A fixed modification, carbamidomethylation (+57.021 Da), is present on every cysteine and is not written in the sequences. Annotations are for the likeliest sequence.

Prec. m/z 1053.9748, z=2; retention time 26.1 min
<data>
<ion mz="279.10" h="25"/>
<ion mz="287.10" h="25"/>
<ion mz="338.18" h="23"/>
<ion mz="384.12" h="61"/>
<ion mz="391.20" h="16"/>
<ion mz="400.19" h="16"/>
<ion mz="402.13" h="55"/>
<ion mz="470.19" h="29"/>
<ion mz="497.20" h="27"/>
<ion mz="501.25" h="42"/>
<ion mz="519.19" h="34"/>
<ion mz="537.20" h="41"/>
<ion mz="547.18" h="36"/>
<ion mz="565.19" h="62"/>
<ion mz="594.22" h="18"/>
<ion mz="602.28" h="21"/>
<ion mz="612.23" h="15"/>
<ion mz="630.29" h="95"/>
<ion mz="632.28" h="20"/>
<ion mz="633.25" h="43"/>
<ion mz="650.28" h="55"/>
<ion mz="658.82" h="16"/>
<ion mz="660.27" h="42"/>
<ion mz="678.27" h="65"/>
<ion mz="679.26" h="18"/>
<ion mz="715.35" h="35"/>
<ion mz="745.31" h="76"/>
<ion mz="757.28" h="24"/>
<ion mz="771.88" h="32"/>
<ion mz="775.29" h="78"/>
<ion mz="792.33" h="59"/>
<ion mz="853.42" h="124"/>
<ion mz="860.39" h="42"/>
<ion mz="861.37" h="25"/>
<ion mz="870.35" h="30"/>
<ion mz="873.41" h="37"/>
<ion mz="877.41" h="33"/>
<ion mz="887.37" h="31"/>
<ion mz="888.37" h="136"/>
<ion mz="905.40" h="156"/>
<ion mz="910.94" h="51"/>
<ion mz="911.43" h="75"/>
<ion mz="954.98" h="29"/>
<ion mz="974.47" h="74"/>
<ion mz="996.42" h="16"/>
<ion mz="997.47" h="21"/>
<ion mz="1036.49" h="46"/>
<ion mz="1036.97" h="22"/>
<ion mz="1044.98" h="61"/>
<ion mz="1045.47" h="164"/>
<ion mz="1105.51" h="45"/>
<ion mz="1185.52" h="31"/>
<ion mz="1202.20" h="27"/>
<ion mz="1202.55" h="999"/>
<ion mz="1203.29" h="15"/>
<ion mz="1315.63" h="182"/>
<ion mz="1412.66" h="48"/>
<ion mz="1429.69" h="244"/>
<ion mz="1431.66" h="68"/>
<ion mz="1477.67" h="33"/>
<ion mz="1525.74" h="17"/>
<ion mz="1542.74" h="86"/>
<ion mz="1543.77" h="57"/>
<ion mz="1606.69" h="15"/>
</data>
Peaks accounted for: y2+ +YR at 338.18, y3+ +Y at 501.25, y4+ +E at 630.29, y5+ +D at 745.31, y6+ +K at 873.41, y7+ +T at 974.47, y8+ +M at 1105.51, y9+ +P at 1202.55, y10+ +L at 1315.63, y11+ +N at 1429.69, y11++ at 715.35, y12+ +L at 1542.74, y12++ at 771.88, y13++ +Y at 853.42, y14++ +D at 910.94, b4+ at 287.10, b5+ +D at 402.13, b6+ +Y at 565.19, b7+ +L at 678.27, b8+ +N at 792.33, b9+ +L at 905.40, b14+ at 1477.67, b15+ +E at 1606.69, y9-NH3+ at 1185.52, y11-NH3+ at 1412.66, y12-NH3+ at 1525.74, b5-H2O+ at 384.12, b6-H2O+ at 547.18, b7-H2O+ at 660.27, b8-NH3+ at 775.29, b9-H2O+ at 887.37, b9-NH3+ at 888.37, a6+ at 537.20, a7+ at 650.28, a9+ at 877.41, parent-H2O++ at 1044.98, parent-NH3++ at 1045.47, int. DY at 279.10, int. YLN at 391.20, y14++ isotope at 911.43
Putative peptide: GGGDDYLNLPMTKDEYYR
How sure: very strong
Close rivals: none
Modifications: none
Calculated monoisotopic mass: 2105.9364 Da
Precursor mass error: -0.7 ppm
Bonds covered: 13 of 17
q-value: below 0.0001
Protein's organism: Myxococcus xanthus
Neutral mass: 2105.935 Da

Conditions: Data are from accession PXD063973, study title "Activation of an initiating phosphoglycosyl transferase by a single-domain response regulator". The sample was obtained from Myxococcus xanthus DK 1622. Experimental condition: strain: DK1622 background; material: cells. Digestion of the proteins employed trypsin. The peptide ions were fragmented by HCD; the mass spectrometer was Orbitrap Exploris 480.